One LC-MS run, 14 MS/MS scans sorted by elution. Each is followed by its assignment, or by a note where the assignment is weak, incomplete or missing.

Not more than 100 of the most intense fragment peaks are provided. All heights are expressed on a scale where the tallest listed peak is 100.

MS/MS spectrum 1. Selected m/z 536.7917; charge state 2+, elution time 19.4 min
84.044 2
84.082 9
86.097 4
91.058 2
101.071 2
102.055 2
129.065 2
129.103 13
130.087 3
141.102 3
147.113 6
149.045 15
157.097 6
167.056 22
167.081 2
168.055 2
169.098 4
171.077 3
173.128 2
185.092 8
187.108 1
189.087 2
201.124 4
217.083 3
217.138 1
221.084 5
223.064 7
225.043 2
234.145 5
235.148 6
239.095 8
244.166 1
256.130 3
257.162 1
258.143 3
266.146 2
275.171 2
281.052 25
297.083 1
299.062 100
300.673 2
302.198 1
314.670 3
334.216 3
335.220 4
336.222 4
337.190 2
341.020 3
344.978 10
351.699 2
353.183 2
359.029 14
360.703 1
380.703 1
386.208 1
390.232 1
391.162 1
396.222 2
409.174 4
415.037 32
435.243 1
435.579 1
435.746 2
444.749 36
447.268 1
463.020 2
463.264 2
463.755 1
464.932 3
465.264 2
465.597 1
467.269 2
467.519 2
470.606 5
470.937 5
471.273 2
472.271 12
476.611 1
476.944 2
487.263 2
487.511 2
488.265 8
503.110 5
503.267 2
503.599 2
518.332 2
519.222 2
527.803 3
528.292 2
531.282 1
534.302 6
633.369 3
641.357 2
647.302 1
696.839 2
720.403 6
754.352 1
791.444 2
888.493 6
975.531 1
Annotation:
147.113: y1
447.268: y4
534.302: y5
633.369: y6
720.403: y7
360.703: y7 2+
791.444: y8
396.222: y8 2+
888.493: y9
444.749: y9 2+
975.531: y10
488.265: y10 2+
185.092: b2
353.183: b4
129.103: y1-H2O
130.087: y1-NH3
351.699: y7-H2O 2+
435.746: y9-H2O 2+
167.081: b2-H2O
157.097: a2
84.082: immonium K-NH3
Top hit: PSPASVSSGRK (0.99)

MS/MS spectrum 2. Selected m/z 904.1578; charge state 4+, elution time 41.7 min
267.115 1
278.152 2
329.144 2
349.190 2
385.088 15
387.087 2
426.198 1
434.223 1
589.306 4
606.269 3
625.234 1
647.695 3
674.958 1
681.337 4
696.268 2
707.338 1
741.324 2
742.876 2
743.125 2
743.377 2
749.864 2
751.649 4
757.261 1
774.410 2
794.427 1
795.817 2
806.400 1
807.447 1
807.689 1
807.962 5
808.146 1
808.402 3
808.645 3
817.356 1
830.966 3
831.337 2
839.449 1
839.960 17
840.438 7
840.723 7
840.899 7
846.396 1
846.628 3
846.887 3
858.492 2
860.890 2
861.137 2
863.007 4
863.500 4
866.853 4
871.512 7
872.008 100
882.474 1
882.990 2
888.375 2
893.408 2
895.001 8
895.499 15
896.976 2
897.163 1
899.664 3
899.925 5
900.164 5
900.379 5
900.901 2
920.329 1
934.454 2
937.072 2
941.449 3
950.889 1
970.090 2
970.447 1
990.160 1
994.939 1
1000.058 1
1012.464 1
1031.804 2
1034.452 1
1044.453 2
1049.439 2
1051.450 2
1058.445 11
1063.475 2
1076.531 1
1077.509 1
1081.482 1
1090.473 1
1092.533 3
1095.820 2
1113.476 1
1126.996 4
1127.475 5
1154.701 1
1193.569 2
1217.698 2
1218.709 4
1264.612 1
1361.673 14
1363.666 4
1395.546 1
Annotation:
278.152: y2
349.190: y3
806.400: y7
934.454: y9
1092.533: y11
1193.569: y12
1264.612: y13
1361.673: y14
681.337: y14 2+
749.864: y15 2+
941.449: y19 2+
1076.531: y23 2+
1063.475: y35 3+
1095.820: y36 3+
329.144: b4
426.198: b5
707.338: b8
1126.996: b26 2+
899.664: precursor-H2O 4+
Top hit: SSGPPPPSGSSGSEAAAGAAAPASQHPATGTGAVQTEAMK and a calcium ion in place of two protons (+37.947 Da), position not fixed by the fragments (0.40); anything else (0.60)

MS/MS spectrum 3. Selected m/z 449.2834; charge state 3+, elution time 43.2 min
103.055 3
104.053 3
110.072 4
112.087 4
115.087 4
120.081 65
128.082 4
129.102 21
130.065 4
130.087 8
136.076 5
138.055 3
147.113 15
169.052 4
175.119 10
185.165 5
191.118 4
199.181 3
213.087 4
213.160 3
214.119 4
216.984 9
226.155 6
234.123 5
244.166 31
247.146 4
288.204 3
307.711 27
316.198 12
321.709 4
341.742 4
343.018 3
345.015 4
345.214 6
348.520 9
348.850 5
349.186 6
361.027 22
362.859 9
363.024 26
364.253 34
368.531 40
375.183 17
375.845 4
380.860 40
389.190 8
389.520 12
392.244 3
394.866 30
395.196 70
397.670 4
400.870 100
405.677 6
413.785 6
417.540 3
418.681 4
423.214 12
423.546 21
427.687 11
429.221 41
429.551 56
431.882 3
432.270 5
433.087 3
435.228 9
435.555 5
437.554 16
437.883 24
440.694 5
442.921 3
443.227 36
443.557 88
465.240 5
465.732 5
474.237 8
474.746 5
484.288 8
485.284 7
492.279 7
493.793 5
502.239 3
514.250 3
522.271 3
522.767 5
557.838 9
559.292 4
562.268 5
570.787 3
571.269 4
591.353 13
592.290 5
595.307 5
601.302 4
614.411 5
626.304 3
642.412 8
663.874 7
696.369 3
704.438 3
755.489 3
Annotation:
147.113: y1
244.166: y2
345.214: y3
492.279: y4
591.353: y5
704.438: y6
432.270: b3
642.412: b5
321.709: b5 2+
755.489: b6
129.102: y1-H2O
130.087: y1-NH3
226.155: y2-H2O
614.411: a5
112.087: immonium R-NH3
120.081: immonium F
Top hit: FRKPLIVFTPK (0.90)

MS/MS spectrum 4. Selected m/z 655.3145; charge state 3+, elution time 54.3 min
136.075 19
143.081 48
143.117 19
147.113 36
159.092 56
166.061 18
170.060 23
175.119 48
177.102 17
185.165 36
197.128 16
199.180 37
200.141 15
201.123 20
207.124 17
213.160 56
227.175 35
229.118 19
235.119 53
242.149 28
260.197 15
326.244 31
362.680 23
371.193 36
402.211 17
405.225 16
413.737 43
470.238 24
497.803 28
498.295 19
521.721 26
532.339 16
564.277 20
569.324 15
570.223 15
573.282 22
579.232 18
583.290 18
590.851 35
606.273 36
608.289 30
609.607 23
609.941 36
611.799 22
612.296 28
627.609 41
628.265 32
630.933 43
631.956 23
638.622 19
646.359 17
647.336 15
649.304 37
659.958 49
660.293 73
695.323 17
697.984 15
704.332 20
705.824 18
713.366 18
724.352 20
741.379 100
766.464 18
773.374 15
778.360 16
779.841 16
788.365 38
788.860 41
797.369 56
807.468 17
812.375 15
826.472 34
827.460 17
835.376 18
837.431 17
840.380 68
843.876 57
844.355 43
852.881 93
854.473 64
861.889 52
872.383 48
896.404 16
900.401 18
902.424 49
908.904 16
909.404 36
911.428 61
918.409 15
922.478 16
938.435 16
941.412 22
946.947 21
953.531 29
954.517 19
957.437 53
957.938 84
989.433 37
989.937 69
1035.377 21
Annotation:
147.113: y1
260.197: y2
532.339: y5
807.468: y7
797.369: y13 2+
861.889: y14 2+
911.428: y15 2+
946.947: y16 2+
143.081: b2
242.149: b3
371.193: b4
704.332: b6
521.721: b9 2+
579.232: b10 2+
852.881: b15 2+
909.404: b16 2+
695.323: y12-H2O 2+
788.365: y13-H2O 2+
788.860: y13-NH3 2+
902.424: y15-H2O 2+
938.435: y16-NH3 2+
570.223: b10-H2O 2+
843.876: b15-H2O 2+
844.355: b15-NH3 2+
900.401: b16-H2O 2+
649.304: precursor-H2O 3+
159.092: immonium W
Top hit: AAVEWFDGKDFQGSKLK, carrying a potassium ion in place of a proton (+37.956 Da) at an undetermined site (0.90)

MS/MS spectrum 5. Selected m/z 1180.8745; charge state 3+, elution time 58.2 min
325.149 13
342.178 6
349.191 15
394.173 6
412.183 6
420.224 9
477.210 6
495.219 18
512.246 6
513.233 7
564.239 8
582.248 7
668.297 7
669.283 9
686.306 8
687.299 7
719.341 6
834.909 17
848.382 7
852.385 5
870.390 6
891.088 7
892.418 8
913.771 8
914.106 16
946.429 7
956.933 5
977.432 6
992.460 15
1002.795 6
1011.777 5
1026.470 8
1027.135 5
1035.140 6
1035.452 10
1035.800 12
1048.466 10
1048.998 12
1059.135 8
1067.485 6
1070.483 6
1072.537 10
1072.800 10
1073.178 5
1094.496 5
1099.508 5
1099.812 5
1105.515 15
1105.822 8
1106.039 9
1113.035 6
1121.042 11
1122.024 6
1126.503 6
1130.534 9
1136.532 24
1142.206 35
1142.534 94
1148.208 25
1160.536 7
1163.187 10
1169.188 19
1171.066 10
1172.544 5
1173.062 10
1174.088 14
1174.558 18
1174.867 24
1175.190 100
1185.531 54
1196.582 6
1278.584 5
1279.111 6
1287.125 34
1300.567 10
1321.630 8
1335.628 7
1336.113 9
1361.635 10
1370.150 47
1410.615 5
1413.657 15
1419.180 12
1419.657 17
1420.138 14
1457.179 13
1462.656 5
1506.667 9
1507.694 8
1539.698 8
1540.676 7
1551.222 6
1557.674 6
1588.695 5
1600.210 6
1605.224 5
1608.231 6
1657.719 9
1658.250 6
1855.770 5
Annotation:
349.191: y3
420.224: y4
719.341: y7
848.382: y8
977.432: y9
1048.466: y10
1185.531: y11
1300.567: y12
1413.657: y13
834.909: y15 2+
892.418: y16 2+
956.933: y17 2+
992.460: y18 2+
1048.998: y19 2+
1174.088: y21 2+
1287.125: y23 2+
1462.656: y26 2+
1600.210: y29 2+
342.178: b3
1557.674: b14
1121.042: b20 2+
1321.630: y24-H3PO4 2+
1361.635: y24-H2O 2+
1370.150: y25-H3PO4 2+
1410.615: y25-NH3 2+
1457.179: y27-H3PO4 2+
1507.694: y28-H3PO4 2+
1551.222: y29-H3PO4 2+
1608.231: y30-H3PO4 2+
325.149: b3-NH3
412.183: b4-NH3
512.246: b5-H2O
513.233: b5-NH3
686.306: b7-H2O
687.299: b7-NH3
870.390: b9-H3PO4
1539.698: b14-H2O
1540.676: b14-NH3
1855.770: b17-NH3
1419.657: b26-H3PO4 2+
1148.208: precursor-H3PO4 3+
1174.867: precursor-H2O 3+
1175.190: precursor-NH3 3+
Top hit: QVNSTSSPS(+79.97)PEHLLAEDRVLDHAEENNAAMAK (0.98)

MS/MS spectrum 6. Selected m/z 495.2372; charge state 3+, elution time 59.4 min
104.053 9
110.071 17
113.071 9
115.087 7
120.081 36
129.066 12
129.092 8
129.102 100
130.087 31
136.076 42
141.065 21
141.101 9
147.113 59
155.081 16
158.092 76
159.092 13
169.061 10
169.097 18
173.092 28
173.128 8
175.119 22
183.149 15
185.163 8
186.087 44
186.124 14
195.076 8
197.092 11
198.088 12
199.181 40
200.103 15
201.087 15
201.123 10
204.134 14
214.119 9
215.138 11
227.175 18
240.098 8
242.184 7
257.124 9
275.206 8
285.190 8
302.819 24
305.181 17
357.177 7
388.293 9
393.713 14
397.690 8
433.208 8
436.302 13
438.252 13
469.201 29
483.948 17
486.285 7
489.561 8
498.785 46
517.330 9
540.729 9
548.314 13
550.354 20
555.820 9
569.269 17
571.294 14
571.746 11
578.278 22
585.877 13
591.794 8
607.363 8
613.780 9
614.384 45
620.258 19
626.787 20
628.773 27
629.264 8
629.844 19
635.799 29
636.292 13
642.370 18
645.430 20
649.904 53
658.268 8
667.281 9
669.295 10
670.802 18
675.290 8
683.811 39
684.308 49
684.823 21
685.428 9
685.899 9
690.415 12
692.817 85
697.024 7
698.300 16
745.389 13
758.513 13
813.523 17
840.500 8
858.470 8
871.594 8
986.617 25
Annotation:
147.113: y1
204.134: y2
305.181: y3
578.278: y10 2+
635.799: y11 2+
692.817: y12 2+
214.119: b2
129.102: y1-H2O
130.087: y1-NH3
626.787: y11-H2O 2+
683.811: y12-H2O 2+
684.308: y12-NH3 2+
197.092: b2-NH3
186.124: a2
489.561: precursor-NH3 3+
Top hit: VNDTIQIDLETGK and a calcium ion in place of two protons (+37.947 Da), position not fixed by the fragments (0.90)

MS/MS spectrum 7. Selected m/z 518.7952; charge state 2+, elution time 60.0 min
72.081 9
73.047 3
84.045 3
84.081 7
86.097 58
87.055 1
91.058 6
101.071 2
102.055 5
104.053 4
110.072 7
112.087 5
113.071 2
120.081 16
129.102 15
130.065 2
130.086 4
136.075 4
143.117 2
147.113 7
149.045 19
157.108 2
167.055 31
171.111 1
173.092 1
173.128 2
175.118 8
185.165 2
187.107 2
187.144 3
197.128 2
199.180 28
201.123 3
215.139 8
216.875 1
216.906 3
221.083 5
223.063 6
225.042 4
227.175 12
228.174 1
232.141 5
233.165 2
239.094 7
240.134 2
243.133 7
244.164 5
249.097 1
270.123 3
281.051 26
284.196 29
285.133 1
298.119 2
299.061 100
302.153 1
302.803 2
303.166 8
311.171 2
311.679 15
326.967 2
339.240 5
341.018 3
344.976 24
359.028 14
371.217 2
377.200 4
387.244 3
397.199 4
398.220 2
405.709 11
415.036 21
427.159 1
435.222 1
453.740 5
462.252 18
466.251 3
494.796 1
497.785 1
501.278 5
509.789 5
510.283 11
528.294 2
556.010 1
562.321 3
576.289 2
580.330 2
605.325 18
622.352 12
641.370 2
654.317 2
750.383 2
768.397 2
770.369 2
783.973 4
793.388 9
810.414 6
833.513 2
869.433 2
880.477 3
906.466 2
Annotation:
175.118: y1
232.141: y2
622.352: y5
311.679: y5 2+
377.200: y6 2+
810.414: y7
405.709: y7 2+
462.252: y8 2+
227.175: b2
284.196: b3
157.108: y1-H2O
371.217: y3-NH3
605.325: y5-NH3
303.166: y5-NH3 2+
793.388: y7-NH3
397.199: y7-NH3 2+
906.466: y8-NH3
453.740: y8-NH3 2+
199.180: a2
509.789: precursor-H2O 2+
510.283: precursor-NH3 2+
302.153: int. LGM
86.097: immonium L/I
104.053: immonium M
110.072: immonium H
112.087: immonium R-NH3
Top hit: ILGMPHRGR (0.90); IIGMPHRGR (0.05)
These differ only by I and L, which have the same mass.

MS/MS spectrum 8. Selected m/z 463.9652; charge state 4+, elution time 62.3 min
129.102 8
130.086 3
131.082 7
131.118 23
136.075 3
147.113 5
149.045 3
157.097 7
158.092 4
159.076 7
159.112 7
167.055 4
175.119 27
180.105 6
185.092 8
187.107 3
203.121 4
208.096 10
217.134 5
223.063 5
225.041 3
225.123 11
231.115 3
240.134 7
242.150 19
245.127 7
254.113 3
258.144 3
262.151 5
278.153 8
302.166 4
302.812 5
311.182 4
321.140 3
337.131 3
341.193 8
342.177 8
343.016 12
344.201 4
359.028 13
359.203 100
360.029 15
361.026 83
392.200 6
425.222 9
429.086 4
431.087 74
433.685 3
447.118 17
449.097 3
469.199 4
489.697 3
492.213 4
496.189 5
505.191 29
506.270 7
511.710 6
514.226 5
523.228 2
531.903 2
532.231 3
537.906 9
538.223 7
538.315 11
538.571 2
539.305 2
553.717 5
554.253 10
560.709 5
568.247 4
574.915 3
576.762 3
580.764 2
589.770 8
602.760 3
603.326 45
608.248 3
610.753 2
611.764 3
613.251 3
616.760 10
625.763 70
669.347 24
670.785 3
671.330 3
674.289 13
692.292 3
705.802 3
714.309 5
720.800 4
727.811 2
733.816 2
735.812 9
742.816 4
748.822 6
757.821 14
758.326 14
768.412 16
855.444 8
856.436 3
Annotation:
175.119: y1
262.151: y2
359.203: y3
180.105: y3 2+
506.270: y4
603.326: y5
302.166: y5 2+
514.226: y9 2+
670.785: y12 2+
714.309: y13 2+
757.821: y14 2+
242.150: b2
158.092: y1-NH3
245.127: y2-NH3
341.193: y3-H2O
342.177: y3-NH3
705.802: y13-NH3 2+
748.822: y14-H2O 2+
225.123: b2-NH3
758.326: y14 2+ iso1
Top hit: LQPSSSPETGLDPFPSR with a calcium ion in place of two protons (+37.947 Da) (unlocalised) (0.90)

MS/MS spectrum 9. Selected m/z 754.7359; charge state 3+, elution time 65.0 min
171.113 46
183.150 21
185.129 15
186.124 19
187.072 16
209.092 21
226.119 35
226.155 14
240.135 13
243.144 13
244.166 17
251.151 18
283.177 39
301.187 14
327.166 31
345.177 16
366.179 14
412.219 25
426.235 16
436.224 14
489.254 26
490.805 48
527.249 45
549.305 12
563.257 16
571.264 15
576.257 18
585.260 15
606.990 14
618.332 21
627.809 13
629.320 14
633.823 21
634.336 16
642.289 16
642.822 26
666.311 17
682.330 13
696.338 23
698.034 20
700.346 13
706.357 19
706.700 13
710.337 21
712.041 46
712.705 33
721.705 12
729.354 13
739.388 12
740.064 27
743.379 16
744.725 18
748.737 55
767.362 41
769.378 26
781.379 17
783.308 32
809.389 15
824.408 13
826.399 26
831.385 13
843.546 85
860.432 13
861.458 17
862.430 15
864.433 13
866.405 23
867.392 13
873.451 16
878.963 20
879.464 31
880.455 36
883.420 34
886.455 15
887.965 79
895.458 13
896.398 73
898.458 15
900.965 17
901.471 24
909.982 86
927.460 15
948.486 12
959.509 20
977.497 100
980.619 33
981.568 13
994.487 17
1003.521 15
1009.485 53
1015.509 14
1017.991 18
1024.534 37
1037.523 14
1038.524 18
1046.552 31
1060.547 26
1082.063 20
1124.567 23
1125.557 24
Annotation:
843.546: y8
980.619: y9
490.805: y9 2+
861.458: y15 2+
909.982: y16 2+
959.509: y17 2+
1046.552: y19 2+
698.034: y19 3+
1082.063: y20 2+
171.113: b2
345.177: b4
710.337: b13 2+
767.362: b15 2+
900.965: y16-H2O 2+
901.471: y16-NH3 2+
240.135: b3-H2O
327.166: b4-H2O
426.235: b5-H2O
748.737: precursor-H2O 3+
Top hit: VASSVPVENFTIHGGLSRILK plus a calcium ion in place of two protons (+37.947 Da), site not determined (0.40); anything else (0.60)

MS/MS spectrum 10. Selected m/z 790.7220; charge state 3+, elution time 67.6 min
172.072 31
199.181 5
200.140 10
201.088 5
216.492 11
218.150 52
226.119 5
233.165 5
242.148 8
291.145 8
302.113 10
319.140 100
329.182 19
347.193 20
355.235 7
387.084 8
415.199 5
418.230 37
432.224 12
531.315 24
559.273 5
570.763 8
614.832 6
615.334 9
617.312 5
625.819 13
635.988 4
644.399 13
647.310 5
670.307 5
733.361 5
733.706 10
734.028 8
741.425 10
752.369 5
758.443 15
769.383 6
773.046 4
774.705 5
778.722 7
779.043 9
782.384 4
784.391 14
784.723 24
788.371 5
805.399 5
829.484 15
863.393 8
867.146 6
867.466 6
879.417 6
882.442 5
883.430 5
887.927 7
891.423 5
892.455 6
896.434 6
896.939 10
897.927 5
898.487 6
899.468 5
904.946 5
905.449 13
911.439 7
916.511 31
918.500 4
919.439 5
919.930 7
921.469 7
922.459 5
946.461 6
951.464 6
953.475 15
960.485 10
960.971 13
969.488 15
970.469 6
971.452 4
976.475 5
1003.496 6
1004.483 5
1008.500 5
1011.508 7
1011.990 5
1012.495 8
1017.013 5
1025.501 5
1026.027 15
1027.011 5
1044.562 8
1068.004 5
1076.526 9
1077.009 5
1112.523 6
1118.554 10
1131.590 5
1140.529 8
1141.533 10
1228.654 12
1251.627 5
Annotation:
218.150: y2
347.193: y3
418.230: y4
531.315: y5
644.399: y6
758.443: y7
829.484: y8
916.511: y9
1044.562: y10
1228.654: y12
614.832: y12 2+
733.706: y20 3+
172.072: b2
319.140: b3
432.224: b4
647.310: b6
1012.495: b19 2+
1077.009: b20 2+
1112.523: b21 2+
200.140: y2-H2O
329.182: y3-H2O
896.939: y17-H2O 2+
960.971: y18-H2O 2+
302.113: b3-NH3
415.199: b4-NH3
1068.004: b20-H2O 2+
291.145: a3
784.723: precursor-H2O 3+
201.088: int. AE
242.148: int. IQ
615.334: y12 2+ iso1
Top hit: NGFIQSLKDDPSQSANLLAEAK with an aluminium ion in place of three protons (+23.958 Da) (unlocalised) (0.90)

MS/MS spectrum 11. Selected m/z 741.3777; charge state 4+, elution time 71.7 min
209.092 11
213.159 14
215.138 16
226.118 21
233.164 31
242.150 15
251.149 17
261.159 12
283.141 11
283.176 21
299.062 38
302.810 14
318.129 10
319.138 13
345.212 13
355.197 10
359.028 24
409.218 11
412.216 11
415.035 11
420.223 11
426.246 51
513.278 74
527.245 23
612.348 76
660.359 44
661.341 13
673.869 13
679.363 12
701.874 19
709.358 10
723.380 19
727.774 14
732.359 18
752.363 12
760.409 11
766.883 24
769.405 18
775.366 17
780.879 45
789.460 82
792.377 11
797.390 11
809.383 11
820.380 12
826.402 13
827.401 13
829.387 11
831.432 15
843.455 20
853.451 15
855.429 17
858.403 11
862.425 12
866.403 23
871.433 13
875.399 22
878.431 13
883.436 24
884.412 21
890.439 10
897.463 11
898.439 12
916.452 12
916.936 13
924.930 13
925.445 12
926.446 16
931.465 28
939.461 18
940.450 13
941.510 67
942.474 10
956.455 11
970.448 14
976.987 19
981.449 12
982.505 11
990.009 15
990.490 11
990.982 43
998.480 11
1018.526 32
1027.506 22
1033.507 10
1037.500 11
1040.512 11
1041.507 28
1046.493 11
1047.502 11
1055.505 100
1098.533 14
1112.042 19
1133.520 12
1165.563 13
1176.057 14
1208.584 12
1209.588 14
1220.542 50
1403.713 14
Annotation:
426.246: y4
513.278: y5
612.348: y6
862.425: y16 2+
939.461: y18 2+
1037.500: y20 2+
409.218: y4-NH3
723.380: y7-NH3
355.197: b4-H2O
Top hit: AVTTVTQSTPVPGPSVPPPEELQVSPGPR + a calcium ion in place of two protons (+37.947 Da) (site open) (0.40); anything else (0.60)

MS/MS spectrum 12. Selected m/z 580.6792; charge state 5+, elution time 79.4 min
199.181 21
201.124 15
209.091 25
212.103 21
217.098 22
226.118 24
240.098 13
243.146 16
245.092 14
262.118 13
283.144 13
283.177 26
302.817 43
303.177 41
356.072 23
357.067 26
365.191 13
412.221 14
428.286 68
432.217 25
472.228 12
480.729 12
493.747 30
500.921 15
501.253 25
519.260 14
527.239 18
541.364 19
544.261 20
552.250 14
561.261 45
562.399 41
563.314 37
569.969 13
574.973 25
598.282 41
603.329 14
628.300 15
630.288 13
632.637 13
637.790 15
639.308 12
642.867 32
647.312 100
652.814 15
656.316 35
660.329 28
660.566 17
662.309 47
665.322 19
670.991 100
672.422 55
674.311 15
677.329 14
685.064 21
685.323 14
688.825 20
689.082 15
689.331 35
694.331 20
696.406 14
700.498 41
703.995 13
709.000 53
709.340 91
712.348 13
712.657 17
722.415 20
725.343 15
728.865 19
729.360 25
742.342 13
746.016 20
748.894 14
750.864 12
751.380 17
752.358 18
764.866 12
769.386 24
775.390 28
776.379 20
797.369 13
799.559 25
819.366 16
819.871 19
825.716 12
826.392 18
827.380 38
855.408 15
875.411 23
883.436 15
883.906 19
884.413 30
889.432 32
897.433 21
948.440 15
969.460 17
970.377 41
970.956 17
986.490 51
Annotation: nothing assigned
Top hit: unassigned

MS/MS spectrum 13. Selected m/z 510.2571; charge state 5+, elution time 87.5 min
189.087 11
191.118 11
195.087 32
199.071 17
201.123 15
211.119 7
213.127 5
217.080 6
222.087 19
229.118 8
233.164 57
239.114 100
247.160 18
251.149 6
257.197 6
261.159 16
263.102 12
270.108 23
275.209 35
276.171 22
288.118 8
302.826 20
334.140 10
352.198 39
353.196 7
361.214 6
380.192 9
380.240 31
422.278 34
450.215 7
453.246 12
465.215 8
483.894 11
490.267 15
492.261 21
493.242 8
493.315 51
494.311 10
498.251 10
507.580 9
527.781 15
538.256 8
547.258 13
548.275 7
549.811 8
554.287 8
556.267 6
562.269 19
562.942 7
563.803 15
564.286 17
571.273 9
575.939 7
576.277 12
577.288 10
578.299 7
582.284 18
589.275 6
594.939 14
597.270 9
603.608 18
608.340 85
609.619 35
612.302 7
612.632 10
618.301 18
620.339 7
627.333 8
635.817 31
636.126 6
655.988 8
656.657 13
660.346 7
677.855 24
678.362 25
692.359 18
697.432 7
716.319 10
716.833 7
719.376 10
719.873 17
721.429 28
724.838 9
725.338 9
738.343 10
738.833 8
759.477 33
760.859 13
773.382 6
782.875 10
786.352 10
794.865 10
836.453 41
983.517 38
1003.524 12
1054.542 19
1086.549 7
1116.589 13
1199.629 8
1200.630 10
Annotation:
275.209: y2
422.278: y3
493.315: y4
247.160: y4 2+
608.340: y5
721.429: y6
361.214: y6 2+
836.453: y7
983.517: y8
492.261: y8 2+
1054.542: y9
527.781: y9 2+
578.299: y10 2+
618.301: y15 3+
655.988: y16 3+
239.114: b2
352.198: b3
453.246: b4
582.284: b5
490.267: b8 2+
563.803: b9 2+
620.339: b10 2+
782.875: b13 2+
571.273: b14 3+
609.619: b15 3+
257.197: y2-H2O
564.286: b5-H2O
738.343: b12-H2O 2+
738.833: b12-NH3 2+
211.119: a2
201.123: int. DL-CO
229.118: int. DL
233.164: int. FL-CO
251.149: int. HL
261.159: int. FL
263.102: int. FD
276.171: int. FK
334.140: int. AFD
Top hit: THLTELQRFLDTAFDLDAFKK plus a calcium ion in place of two protons (+37.947 Da), site not determined (0.90)

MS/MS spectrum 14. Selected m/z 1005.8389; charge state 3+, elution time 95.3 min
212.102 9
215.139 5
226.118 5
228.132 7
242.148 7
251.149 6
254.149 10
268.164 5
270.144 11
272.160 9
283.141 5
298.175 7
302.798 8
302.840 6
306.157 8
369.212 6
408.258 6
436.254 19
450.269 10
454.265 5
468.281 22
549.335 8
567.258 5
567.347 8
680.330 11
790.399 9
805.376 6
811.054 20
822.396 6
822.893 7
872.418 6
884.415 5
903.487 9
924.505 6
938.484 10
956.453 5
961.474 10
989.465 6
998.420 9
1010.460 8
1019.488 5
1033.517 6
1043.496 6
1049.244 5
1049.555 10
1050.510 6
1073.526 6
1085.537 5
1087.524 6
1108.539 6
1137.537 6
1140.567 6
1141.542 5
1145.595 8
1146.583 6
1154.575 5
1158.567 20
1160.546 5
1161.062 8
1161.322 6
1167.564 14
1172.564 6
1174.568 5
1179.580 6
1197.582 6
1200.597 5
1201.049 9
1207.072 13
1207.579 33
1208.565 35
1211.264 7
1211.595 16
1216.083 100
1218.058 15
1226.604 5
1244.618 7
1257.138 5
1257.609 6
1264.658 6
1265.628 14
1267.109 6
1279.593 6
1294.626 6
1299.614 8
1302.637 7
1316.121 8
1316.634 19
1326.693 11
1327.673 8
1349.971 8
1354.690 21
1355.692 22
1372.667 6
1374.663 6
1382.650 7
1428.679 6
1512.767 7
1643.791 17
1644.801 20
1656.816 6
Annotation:
306.157: y2
790.399: y6
903.487: y7
1145.595: y9
1656.816: y14
1167.564: y20 2+
1216.083: y21 2+
1265.628: y22 2+
1316.121: y23 2+
1372.667: y24 2+
272.160: b3
1158.567: y20-H2O 2+
1207.072: y21-H2O 2+
1207.579: y21-NH3 2+
254.149: b3-H2O
468.281: b5-H2O
567.347: b6-H2O
298.175: int. TVP
1316.634: y23 2+ iso1
Top hit: VATLTVPPAEDVQPSAQQLELLELEMR, carrying a calcium ion in place of two protons (+37.947 Da) at an undetermined site (0.40); anything else (0.60)

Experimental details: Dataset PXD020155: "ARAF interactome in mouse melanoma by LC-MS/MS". Organism of origin: Mus musculus. Sample conditions: strain: NRAS-mutated mouse melanoma cells; material: cultured melanoma cells; medium: HAM F-12 with 10% fetal bovine serum; extract: anti-ARAF immunoprecipitation, on-bead tryptic digest. Proteins were cut into peptides with trypsin. Instrument and fragmentation method: Q Exactive HF-X, HCD.